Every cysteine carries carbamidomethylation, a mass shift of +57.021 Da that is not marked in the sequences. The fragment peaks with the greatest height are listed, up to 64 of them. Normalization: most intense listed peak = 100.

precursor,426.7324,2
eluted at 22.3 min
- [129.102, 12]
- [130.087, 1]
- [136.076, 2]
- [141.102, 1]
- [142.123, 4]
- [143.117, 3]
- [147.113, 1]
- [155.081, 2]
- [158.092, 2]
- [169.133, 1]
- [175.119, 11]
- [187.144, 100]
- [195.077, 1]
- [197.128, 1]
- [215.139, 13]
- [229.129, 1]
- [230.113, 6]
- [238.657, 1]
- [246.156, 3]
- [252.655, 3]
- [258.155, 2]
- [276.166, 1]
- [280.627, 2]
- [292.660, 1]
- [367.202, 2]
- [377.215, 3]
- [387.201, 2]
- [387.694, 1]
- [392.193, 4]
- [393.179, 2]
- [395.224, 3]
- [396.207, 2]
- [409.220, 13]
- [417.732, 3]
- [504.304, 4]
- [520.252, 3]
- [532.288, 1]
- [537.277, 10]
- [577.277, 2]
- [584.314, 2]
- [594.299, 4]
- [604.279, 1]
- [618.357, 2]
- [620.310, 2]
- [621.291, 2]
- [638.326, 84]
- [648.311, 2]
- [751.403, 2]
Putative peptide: TITQYAR, secure
Elemental formula: C37H61N11O12; Calculated monoisotopic mass: 851.4501 Da; Mass error: +0.2 ppm; Share of listed intensity explained: 79%; Order not shown by the fragments: none
Peak annotations: 136.076 [immonium Y]; 158.092 [y1-NH3]; 175.119 [y1]; 187.144 [a2]; 197.128 [b2-H2O]; 215.139 [b2]; 229.129 [y2-NH3]; 230.113 [int TQ]; 246.156 [y2]; 367.202 [y6-H2O(2+)]; 392.193 [y3-NH3]; 393.179 [int TQY]; 409.220 [y3]; 520.252 [y4-NH3]; 537.277 [y4]; 620.310 [y5-H2O]; 638.326 [y5]; 751.403 [y6]

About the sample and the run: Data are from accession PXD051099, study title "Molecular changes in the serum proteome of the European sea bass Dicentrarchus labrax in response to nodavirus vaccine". The sample originates from Dicentrarchus labrax. Recorded for this sample: material: blood serum. Proteins were digested with trypsin. Data were collected on Orbitrap Exploris 480.